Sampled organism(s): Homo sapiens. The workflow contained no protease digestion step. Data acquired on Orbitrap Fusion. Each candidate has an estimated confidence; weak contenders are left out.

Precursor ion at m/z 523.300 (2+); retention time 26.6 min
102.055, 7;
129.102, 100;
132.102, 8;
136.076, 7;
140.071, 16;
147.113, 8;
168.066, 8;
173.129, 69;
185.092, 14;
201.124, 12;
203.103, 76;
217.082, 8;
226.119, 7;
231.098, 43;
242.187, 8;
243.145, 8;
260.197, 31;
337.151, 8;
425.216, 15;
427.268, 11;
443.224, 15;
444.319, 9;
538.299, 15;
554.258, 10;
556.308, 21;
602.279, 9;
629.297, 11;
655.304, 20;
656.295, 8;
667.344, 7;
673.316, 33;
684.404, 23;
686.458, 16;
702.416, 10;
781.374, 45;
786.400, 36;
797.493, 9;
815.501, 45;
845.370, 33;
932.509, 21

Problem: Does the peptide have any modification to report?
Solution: No, none to report.

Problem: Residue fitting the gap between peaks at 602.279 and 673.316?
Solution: The separation is 71.037, consistent with alanine (A) at residue mass 71.037.

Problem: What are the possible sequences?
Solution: TEENKALKI
Est. probability: 99%

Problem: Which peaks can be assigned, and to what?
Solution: immonium E at 102.055, y(1) at 132.102, a(2) at 203.103, b(2) at 231.098, y(2)-18 at 242.187, y(2) at 260.197, internal NKAL at 427.268, internal ENKA at 443.224, y(4) at 444.319, b(5) at 602.279, b(6)-18 at 655.304, b(6)-17 at 656.295, b(6) at 673.316, y(6) at 686.458, b(7) at 786.400, y(7)-18 at 797.493, y(7) at 815.501

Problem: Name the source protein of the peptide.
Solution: SHC SH2 domain-binding protein 1 (SHCBP1, Q8NEM2), residues 563 to 571.

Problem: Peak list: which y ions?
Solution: y1, y2, y4, y6 and y7.